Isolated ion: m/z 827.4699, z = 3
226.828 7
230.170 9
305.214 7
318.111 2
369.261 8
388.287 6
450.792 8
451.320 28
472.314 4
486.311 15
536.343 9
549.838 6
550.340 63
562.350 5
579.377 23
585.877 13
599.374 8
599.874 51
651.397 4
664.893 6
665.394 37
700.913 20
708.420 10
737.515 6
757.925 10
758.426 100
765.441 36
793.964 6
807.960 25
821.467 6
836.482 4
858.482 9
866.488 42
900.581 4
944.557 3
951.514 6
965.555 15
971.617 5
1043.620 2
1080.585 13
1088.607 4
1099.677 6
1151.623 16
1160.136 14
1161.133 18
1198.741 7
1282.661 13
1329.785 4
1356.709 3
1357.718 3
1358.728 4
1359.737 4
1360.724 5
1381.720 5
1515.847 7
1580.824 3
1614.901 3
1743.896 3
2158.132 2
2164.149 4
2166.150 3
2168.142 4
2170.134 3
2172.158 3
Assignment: (tmtpro)-K(tmtpro)YAQVMADVTGEQK(tmtpro)
Confidence in the match: firm, 99%
Monoisotopic mass: 2479.3926 Da; Error: -1.9 ppm; Share of listed intensity explained: 78%; Source protein: Citrate synthase (cit, Q6MK98); Taxon: Bdellovibrio bacteriovorus; Measured neutral mass: 2479.388 Da; Order not fixed by the main ion series: none
Assignments: tag ion = 305.214, MAD internal = 318.111, b1++ = 369.261, b2++ = 450.792, y1 = 451.320, b3++ = 486.311, b4++ = 550.340, y2-NH3 = 562.350, y2 = 579.377, b5++ = 599.874, b6++ = 665.394, b7++ = 700.913, y3 = 708.420, b1 = 737.515, b8++ = 758.426, y4 = 765.441, b9++ = 807.960, precursor-H2O+++ = 821.467, b10++ = 858.482, y5 = 866.488, b2 = 900.581, b12++ = 951.514, y6 = 965.555, b3 = 971.617, y7 = 1080.585, b4 = 1099.677, y8 = 1151.623, b5 = 1198.741, y9 = 1282.661, b6 = 1329.785, y10 = 1381.720, b8 = 1515.847, y12 = 1580.824, b9 = 1614.901, y13 = 1743.896

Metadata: Biological source: Bdellovibrio bacteriovorus HD100. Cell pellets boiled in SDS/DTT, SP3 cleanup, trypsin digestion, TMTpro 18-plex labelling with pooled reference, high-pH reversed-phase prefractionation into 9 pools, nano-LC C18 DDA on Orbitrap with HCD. Recorded for this sample: strain: HD100 and K-12 MG1655; material: cell pellet; genotype: wild type; medium: Ca/HEPES buffer. Proteins were proteolysed with trypsin. Instrument of acquisition: Orbitrap Fusion Lumos.